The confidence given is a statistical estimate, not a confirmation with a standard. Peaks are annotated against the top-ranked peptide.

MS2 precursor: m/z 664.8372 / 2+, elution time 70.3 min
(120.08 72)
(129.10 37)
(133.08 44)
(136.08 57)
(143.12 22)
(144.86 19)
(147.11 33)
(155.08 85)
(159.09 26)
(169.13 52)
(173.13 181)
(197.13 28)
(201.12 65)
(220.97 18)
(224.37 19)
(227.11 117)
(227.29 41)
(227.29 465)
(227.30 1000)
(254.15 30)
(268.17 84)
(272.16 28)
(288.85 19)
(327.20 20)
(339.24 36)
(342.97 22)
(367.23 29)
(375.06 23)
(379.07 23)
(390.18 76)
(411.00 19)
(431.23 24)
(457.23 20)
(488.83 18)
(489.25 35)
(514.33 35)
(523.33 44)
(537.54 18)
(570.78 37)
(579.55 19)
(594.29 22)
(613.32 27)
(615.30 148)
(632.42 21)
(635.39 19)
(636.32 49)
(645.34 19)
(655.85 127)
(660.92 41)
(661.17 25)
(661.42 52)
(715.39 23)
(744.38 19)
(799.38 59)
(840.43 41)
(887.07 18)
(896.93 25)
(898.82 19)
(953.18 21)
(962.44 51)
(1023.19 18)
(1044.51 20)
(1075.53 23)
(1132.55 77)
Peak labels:
* 227.11 = y2
* 390.18 = y3
* 489.25 = y4
* 636.32 = y5
* 799.38 = y6
* 962.44 = y7
* 1075.53 = y8
* 1132.55 = y9
* 615.30 = y10(2+)
* 197.13 = b2
* 254.15 = b3
* 367.23 = b4
* 840.43 = b7
* 169.13 = a2
* 339.24 = a4
* 268.17 = int. PGL
* 431.23 = int. PGLY
* 594.29 = int. PGLYY
* 120.08 = imm. F
* 136.08 = imm. Y
Likeliest peptide: VPGLYYFVYHA
Reliability: 99%
Formula: C68H89N13O15
Theoretical neutral mass: 1327.6601 Da
Precursor mass error: -0.2 ppm
Bond coverage: 9 of 10
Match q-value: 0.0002
Observed mass: 1327.660 Da
Termini: one end was not made by the enzyme
Order taken from the database: H10-A11

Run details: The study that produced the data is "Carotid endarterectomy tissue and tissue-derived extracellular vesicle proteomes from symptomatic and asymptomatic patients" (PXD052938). The specimen is from Homo sapiens. Protease used: trypsin. Peptides were fragmented with HCD and the spectra were recorded on Orbitrap Exploris 480.